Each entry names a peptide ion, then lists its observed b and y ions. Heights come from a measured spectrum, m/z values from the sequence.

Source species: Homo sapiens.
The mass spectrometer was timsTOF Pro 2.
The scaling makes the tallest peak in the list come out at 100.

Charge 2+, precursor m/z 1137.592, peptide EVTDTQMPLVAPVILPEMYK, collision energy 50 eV
Mz=805.340 | ab=100 | ann=b7
Mz=674.299 | ab=58 | ann=b6
Mz=1160.638 | ab=47 | ann=y10
Mz=667.312 | ab=46 | ann=y5
Mz=445.193 | ab=41 | ann=b4
Mz=1469.844 | ab=36 | ann=y13
Mz=1114.545 | ab=26 | ann=b10
Mz=310.176 | ab=26 | ann=y2
Mz=546.241 | ab=24 | ann=b5
Mz=1015.477 | ab=23 | ann=b9
Mz=441.217 | ab=22 | ann=y3
Mz=1089.601 | ab=21 | ann=y9
Mz=780.396 | ab=20 | ann=y6
Mz=1185.582 | ab=19 | ann=b11
Mz=330.166 | ab=19 | ann=b3
Mz=570.259 | ab=19 | ann=y4
Mz=1600.884 | ab=14 | ann=y14
Mz=902.392 | ab=12 | ann=b8
Mz=893.480 | ab=11 | ann=y7
Mz=1607.871 | ab=6 | ann=b15
Mz=1381.703 | ab=3 | ann=b13
Mz=1494.787 | ab=3 | ann=b14
Mz=1259.707 | ab=3 | ann=y11

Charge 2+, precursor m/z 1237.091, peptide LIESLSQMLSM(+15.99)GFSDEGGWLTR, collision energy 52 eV
Mz=556.334 | ab=100 | ann=b5
Mz=389.251 | ab=96 | ann=y3
Mz=933.442 | ab=87 | ann=y8
Mz=632.352 | ab=79 | ann=y5
Mz=689.373 | ab=71 | ann=y6
Mz=643.366 | ab=68 | ann=b6
Mz=771.425 | ab=67 | ann=b7
Mz=1102.581 | ab=67 | ann=b10
Mz=1224.564 | ab=65 | ann=y11
Mz=1020.474 | ab=60 | ann=y9
Mz=902.465 | ab=58 | ann=b8
Mz=1015.549 | ab=57 | ann=b9
Mz=1371.600 | ab=54 | ann=y12
Mz=1249.617 | ab=52 | ann=b11
Mz=1571.716 | ab=23 | ann=y14
Mz=1453.707 | ab=9 | ann=b13

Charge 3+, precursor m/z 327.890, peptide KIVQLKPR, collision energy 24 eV
Mz=321.208 | ab=100 | ann=y5²⁺
Mz=427.285 | ab=92 | ann=y7²⁺
Mz=740.478 | ab=91 | ann=y6
Mz=641.409 | ab=79 | ann=y5
Mz=242.186 | ab=70 | ann=b2
Mz=370.742 | ab=63 | ann=y6²⁺
Mz=513.351 | ab=58 | ann=y4
Mz=400.267 | ab=55 | ann=y3
Mz=469.313 | ab=24 | ann=b4
Mz=272.172 | ab=6 | ann=y2

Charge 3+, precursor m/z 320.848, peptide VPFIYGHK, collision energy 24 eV
Mz=504.257 | ab=100 | ann=y4
Mz=457.281 | ab=81 | ann=b4
Mz=617.341 | ab=58 | ann=y5
Mz=764.409 | ab=36 | ann=y6
Mz=284.172 | ab=32 | ann=y2

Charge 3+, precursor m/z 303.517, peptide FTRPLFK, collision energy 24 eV
Mz=294.181 | ab=100 | ann=y2
Mz=407.265 | ab=96 | ann=y3
Mz=504.318 | ab=71 | ann=y4
Mz=615.361 | ab=60 | ann=b5
Mz=660.419 | ab=57 | ann=y5
Mz=405.224 | ab=50 | ann=b3
Mz=330.713 | ab=25 | ann=y5²⁺

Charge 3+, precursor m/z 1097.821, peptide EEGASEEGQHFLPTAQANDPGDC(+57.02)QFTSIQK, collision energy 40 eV
Mz=640.801 | ab=100 | ann=y11²⁺
Mz=792.352 | ab=92 | ann=b15²⁺
Mz=989.452 | ab=90 | ann=y18²⁺
Mz=1006.435 | ab=86 | ann=b19²⁺
Mz=706.310 | ab=80 | ann=b13²⁺
Mz=1280.598 | ab=64 | ann=y23²⁺
Mz=1509.664 | ab=61 | ann=y13
Mz=891.900 | ab=59 | ann=b17²⁺
Mz=1045.994 | ab=57 | ann=y19²⁺
Mz=732.268 | ab=37 | ann=b7
Mz=723.404 | ab=31 | ann=y6
Mz=1314.560 | ab=25 | ann=b12
Mz=1280.594 | ab=18 | ann=y11

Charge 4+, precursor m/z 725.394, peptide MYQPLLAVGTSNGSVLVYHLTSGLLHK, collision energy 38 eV
Mz=755.441 | ab=100 | ann=y7
Mz=913.002 | ab=95 | ann=y17²⁺
Mz=633.307 | ab=72 | ann=b5
Mz=1041.571 | ab=69 | ann=y20²⁺
Mz=510.340 | ab=67 | ann=y4
Mz=992.037 | ab=67 | ann=y19²⁺
Mz=1168.647 | ab=67 | ann=y10
Mz=817.428 | ab=66 | ann=b7
Mz=812.464 | ab=65 | ann=y15²⁺
Mz=963.526 | ab=63 | ann=y18²⁺
Mz=654.393 | ab=62 | ann=y6
Mz=690.904 | ab=62 | ann=y12²⁺
Mz=584.827 | ab=56 | ann=y10²⁺
Mz=746.391 | ab=55 | ann=b6
Mz=916.496 | ab=55 | ann=b8
Mz=973.518 | ab=55 | ann=b9
Mz=634.362 | ab=52 | ann=y11²⁺
Mz=868.525 | ab=50 | ann=y8
Mz=869.486 | ab=47 | ann=y16²⁺
Mz=567.361 | ab=46 | ann=y5
Mz=740.438 | ab=46 | ann=y13²⁺
Mz=423.170 | ab=39 | ann=b3
Mz=1005.584 | ab=36 | ann=y9
Mz=284.172 | ab=35 | ann=y2
Mz=1077.089 | ab=35 | ann=y21²⁺
Mz=1380.800 | ab=24 | ann=y12
Mz=1267.716 | ab=21 | ann=y11
Mz=1479.868 | ab=13 | ann=y13
Mz=1275.640 | ab=6 | ann=b12

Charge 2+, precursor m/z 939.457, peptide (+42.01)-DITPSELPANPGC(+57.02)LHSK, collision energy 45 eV
Mz=798.388 | ab=100 | ann=b7
Mz=371.204 | ab=92 | ann=y3
Mz=484.288 | ab=72 | ann=y4
Mz=798.393 | ab=55 | ann=y7
Mz=1507.710 | ab=53 | ann=b14
Mz=1177.573 | ab=50 | ann=b11
Mz=1080.521 | ab=49 | ann=b10
Mz=685.304 | ab=46 | ann=b6
Mz=701.340 | ab=44 | ann=y6
Mz=895.441 | ab=28 | ann=b8
Mz=1394.626 | ab=17 | ann=b13

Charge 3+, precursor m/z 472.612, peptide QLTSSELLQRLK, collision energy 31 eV
Mz=537.319 | ab=100 | ann=y9²⁺
Mz=242.150 | ab=42 | ann=b2
Mz=587.843 | ab=41 | ann=y10²⁺
Mz=493.803 | ab=40 | ann=y8²⁺
Mz=899.567 | ab=22 | ann=y7
Mz=644.385 | ab=19 | ann=y11²⁺
Mz=986.599 | ab=19 | ann=y8
Mz=450.287 | ab=11 | ann=y7²⁺
Mz=1174.679 | ab=9 | ann=y10

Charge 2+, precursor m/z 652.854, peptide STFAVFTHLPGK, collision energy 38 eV
Mz=898.515 | ab=100 | ann=y8
Mz=1116.620 | ab=100 | ann=y10
Mz=407.193 | ab=95 | ann=b4
Mz=414.271 | ab=72 | ann=y4
Mz=653.329 | ab=70 | ann=b6
Mz=799.446 | ab=61 | ann=y7
Mz=891.436 | ab=56 | ann=b8
Mz=301.187 | ab=46 | ann=y3
Mz=754.377 | ab=42 | ann=b7
Mz=551.330 | ab=41 | ann=y5
Mz=652.378 | ab=37 | ann=y6
Mz=969.552 | ab=33 | ann=y9
Mz=1004.520 | ab=26 | ann=b9
Mz=1217.668 | ab=22 | ann=y11
Mz=336.155 | ab=7 | ann=b3

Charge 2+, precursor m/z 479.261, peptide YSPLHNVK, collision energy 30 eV
Mz=360.224 | ab=100 | ann=y3
Mz=251.103 | ab=83 | ann=b2
Mz=794.452 | ab=63 | ann=y7
Mz=497.283 | ab=59 | ann=y4
Mz=610.367 | ab=52 | ann=y5
Mz=707.420 | ab=46 | ann=y6

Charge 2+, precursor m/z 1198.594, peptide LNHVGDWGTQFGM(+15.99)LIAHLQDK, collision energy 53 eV
Mz=521.283 | ab=100 | ann=b5
Mz=879.411 | ab=67 | ann=b8
Mz=937.547 | ab=64 | ann=y8
Mz=711.378 | ab=63 | ann=y6
Mz=636.310 | ab=62 | ann=b6
Mz=640.341 | ab=61 | ann=y5

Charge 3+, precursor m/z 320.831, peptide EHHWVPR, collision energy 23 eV
Mz=404.168 | ab=100 | ann=b3
Mz=694.378 | ab=59 | ann=y5
Mz=272.172 | ab=58 | ann=y2
Mz=371.240 | ab=53 | ann=y3
Mz=557.319 | ab=50 | ann=y4

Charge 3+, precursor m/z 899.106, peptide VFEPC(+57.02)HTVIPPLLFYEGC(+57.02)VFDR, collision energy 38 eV
Mz=1083.529 | ab=100 | ann=b9
Mz=753.335 | ab=96 | ann=y6
Mz=806.895 | ab=95 | ann=y13²⁺
Mz=695.863 | ab=78 | ann=b12²⁺
Mz=752.405 | ab=60 | ann=b13²⁺
Mz=825.939 | ab=47 | ann=b14²⁺
Mz=485.726 | ab=45 | ann=b8²⁺
Mz=653.300 | ab=45 | ann=y10²⁺
Mz=696.313 | ab=45 | ann=y5
Mz=970.445 | ab=44 | ann=b8
Mz=473.239 | ab=43 | ann=b4
Mz=542.268 | ab=43 | ann=b9²⁺
Mz=590.795 | ab=39 | ann=b10²⁺
Mz=437.214 | ab=38 | ann=y3
Mz=596.758 | ab=38 | ann=y9²⁺
Mz=1045.441 | ab=36 | ann=y8
Mz=907.471 | ab=35 | ann=b15²⁺
Mz=536.283 | ab=33 | ann=y4
Mz=863.437 | ab=32 | ann=y14²⁺
Mz=882.377 | ab=32 | ann=y7
Mz=1390.719 | ab=30 | ann=b12
Mz=1192.509 | ab=29 | ann=y9
Mz=1305.593 | ab=28 | ann=y10
Mz=971.992 | ab=27 | ann=b16²⁺
Mz=1261.100 | ab=27 | ann=b21²⁺
Mz=523.224 | ab=25 | ann=y8²⁺
Mz=1160.566 | ab=25 | ann=y19²⁺
Mz=871.377 | ab=22 | ann=b7
Mz=1418.677 | ab=19 | ann=y11
Mz=1515.730 | ab=13 | ann=y12
Mz=639.321 | ab=8 | ann=b11²⁺
Mz=377.171 | ab=4 | ann=y6²⁺
Mz=1032.025 | ab=4 | ann=y17²⁺